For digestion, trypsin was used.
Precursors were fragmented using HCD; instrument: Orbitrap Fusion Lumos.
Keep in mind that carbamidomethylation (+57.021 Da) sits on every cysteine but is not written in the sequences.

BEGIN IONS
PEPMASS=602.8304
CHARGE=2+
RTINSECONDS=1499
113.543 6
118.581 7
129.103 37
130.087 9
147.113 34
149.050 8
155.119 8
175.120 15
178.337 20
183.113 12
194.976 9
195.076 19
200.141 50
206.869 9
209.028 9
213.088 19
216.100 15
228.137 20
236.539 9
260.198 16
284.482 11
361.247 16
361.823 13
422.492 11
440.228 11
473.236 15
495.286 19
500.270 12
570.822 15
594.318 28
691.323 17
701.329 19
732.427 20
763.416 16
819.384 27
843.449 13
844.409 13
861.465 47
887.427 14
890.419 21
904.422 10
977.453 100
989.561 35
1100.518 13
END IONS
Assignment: TNKEQ(+0.98)EITIK
How sure: probable
Mods: deamidation on Q5
Calculated mass: 1203.6347 Da
Mass error: +9.6 ppm
Interpreted peaks: {"129.103": "y1-H2O", "130.087": "y1-NH3", "147.113": "y1", "216.100": "b2", "260.198": "y2", "361.247": "y3", "473.236": "b4", "495.286": "y8^2", "594.318": "p-NH3^2", "732.427": "y6", "843.449": "y7-H2O", "844.409": "b7", "861.465": "y7", "989.561": "y8"}